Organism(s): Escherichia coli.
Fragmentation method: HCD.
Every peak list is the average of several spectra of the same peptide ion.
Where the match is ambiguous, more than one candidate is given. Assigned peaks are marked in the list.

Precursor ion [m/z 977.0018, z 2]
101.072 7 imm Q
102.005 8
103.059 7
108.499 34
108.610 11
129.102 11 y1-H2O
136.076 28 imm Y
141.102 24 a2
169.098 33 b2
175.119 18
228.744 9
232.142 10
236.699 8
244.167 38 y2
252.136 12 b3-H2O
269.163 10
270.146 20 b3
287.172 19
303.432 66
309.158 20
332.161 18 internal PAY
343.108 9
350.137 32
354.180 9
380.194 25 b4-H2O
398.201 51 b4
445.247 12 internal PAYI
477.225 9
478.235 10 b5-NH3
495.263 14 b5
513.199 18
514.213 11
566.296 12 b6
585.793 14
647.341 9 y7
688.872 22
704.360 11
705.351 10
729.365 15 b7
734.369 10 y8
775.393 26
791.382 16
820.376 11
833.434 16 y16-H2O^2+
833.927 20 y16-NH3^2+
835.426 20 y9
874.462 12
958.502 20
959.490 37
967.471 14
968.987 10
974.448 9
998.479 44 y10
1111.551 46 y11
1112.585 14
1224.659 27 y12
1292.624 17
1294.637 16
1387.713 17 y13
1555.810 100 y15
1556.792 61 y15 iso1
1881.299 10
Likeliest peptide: APTQPAYIIYTSGSTGTPK (confident, 99%)
Cleavages seen: 12 of 18